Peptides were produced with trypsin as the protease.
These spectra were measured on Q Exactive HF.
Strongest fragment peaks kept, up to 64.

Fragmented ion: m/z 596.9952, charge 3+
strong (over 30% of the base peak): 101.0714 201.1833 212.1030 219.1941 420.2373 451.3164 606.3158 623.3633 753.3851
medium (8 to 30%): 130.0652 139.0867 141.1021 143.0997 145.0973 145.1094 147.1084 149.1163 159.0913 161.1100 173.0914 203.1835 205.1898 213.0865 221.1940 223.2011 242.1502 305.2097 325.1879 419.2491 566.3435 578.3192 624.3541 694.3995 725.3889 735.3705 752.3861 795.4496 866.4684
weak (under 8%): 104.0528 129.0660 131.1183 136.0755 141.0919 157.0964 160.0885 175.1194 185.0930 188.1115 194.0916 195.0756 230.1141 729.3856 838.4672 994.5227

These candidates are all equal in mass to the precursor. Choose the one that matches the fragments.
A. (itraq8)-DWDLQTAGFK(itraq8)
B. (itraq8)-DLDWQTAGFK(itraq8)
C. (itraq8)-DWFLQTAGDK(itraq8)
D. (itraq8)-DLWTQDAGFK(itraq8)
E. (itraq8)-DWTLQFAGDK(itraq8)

(C)

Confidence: 99%
Fragment matches: 101.0714 imm Q; 129.0660 internal AG; 145.0973 internal TA-CO; 159.0913 imm W; 173.0914 internal TA; 212.1030 internal QT-H2O; 230.1141 internal QT; 242.1502 internal LQ; 305.2097 cleaved tag; 420.2373 b1; 451.3164 y1; 566.3435 y2; 578.3192 a2; 606.3158 b2; 623.3633 y3; 694.3995 y4; 725.3889 a3; 735.3705 b3-H2O; 753.3851 b3; 795.4496 y5; 838.4672 a4; 866.4684 b4; 994.5227 b5